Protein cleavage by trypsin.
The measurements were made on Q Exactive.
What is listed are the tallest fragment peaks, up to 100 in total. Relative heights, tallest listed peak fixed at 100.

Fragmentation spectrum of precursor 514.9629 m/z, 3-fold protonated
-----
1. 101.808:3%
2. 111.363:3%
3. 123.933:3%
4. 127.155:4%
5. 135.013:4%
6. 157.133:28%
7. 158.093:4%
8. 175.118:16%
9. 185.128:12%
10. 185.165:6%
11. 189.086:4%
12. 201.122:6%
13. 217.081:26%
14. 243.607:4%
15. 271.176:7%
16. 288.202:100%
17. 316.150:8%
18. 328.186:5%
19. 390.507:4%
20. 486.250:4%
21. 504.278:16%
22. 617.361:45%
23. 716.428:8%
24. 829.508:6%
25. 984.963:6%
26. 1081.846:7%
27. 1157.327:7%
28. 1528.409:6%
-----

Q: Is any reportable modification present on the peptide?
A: No, none to report.

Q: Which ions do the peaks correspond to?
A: 157.13 is a(2) | 158.09 is y(1)-NH3 | 175.12 is y(1) | 185.13 is b(2) | 189.09 is internal SE-CO | 201.12 is internal LS | 217.08 is internal SE | 271.18 is y(2)-NH3 | 288.20 is y(2) | 316.15 is internal SEV | 328.19 is internal EVV | 504.28 is y(4) | 617.36 is y(5) | 716.43 is y(6) | 829.51 is y(7)

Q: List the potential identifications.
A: ALSEVVDLVITDLR, probability 99%

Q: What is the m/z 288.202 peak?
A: The annotation at m/z 288.202 is y(2), which stands for the last 2 residues (LR), charge 1+.

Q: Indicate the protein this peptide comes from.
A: Transcriptional regulator (HMPREF9195_01957, A0AA87NPB9, Treponema medium), residues 42 to 55.

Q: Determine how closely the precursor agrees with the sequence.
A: The m/z calculates to 514.9628, so the error is +0.3 ppm.